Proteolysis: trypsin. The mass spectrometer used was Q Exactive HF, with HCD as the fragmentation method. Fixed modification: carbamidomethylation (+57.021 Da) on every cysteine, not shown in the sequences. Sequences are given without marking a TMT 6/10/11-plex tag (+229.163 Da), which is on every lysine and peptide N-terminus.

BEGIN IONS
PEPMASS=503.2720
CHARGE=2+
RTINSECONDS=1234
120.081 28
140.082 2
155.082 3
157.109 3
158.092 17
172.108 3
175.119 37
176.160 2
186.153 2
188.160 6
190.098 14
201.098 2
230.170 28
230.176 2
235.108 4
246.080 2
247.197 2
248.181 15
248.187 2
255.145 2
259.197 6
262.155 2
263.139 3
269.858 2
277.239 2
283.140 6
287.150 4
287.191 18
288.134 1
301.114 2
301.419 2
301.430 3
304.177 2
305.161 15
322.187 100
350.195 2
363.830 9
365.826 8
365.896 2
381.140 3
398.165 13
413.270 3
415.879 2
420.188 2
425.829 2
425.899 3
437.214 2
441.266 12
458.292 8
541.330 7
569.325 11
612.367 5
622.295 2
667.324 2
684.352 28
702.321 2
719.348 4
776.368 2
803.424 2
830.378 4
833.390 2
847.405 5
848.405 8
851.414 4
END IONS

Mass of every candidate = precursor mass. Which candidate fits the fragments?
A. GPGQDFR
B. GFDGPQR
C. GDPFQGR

Pick A, GPGQDFR. Counting the matched b and y ions gives 10 for A, 3 for B and 3 for C.

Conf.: very strong, 99%
Peaks accounted for: 175.12: y1, 322.19: y2, 437.21: y3, 283.14: y4^2+, 622.30: y5, 719.35: y6, 287.19: b1, 441.27: b3, 569.33: b4, 684.35: b5, 157.11: y1-H2O, 158.09: y1-NH3, 304.18: y2-H2O, 305.16: y2-NH3, 420.19: y3-NH3, 702.32: y6-NH3, 667.32: b5-NH3, 259.20: a1, 413.27: a3, 541.33: a4, 155.08: PG internal, 301.11: GQD internal, 398.17: PGQD internal, 120.08: F immonium, 230.17: intact tag